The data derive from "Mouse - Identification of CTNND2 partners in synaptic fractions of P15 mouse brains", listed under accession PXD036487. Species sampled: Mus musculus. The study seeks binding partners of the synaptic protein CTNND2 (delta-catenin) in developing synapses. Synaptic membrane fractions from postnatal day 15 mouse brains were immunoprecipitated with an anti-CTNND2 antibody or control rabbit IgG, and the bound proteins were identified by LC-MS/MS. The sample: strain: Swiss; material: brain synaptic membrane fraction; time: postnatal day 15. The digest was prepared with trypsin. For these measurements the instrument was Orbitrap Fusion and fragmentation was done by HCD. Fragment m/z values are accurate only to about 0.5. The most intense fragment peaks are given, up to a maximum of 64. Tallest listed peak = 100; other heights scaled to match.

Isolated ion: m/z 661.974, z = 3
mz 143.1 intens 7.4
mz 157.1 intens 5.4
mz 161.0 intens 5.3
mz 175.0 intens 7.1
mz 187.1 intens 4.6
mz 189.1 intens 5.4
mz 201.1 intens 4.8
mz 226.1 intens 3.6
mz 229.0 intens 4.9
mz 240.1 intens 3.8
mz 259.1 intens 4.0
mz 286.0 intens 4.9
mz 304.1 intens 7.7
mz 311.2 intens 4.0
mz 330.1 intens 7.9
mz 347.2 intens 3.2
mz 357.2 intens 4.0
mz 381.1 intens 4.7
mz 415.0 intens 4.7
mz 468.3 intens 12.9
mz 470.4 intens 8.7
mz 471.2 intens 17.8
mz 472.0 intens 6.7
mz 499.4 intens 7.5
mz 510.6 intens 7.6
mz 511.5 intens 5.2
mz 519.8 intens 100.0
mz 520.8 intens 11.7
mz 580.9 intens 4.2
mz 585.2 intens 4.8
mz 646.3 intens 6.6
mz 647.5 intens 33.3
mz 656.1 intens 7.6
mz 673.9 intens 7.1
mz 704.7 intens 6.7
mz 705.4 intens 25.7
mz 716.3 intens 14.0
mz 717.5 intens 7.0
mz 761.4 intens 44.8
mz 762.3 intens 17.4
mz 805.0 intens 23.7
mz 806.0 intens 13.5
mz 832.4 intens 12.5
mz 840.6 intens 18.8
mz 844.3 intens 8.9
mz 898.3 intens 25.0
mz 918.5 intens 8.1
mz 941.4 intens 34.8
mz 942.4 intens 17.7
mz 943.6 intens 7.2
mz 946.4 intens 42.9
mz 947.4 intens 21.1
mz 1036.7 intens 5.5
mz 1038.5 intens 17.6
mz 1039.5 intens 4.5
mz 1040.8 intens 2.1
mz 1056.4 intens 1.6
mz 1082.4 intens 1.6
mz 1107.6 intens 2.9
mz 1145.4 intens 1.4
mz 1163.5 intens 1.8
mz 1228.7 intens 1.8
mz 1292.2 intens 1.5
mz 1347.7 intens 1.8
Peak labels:
175.0  y1
470.4  y4
585.2  y5
716.3  y6
844.3  y7
941.4  y8
1038.5  y9
519.8  y9^2
357.2  b3
499.4  b5
646.3  b6
761.4  b7
381.1  b7^2
832.4  b8
946.4  b9
157.1  y1-H2O
918.5  a9
471.2  y8^2 or a5
656.1  precursor-H2O^3
717.5  y6 iso1
762.3  b7 iso1
942.4  y8 iso1
947.4  b9 iso1
1039.5  y9 iso1
Proposed sequence: AREAAFDANPPQMDSHAR
Estimated confidence: 0.98
Modifications: none; Monoisotopic mass: 1982.9017 Da; Backbone bonds with an ion: 12 of 17; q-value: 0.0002; Measured neutral mass: 1982.900 Da; Order taken from the database: A1-E3, S15-A17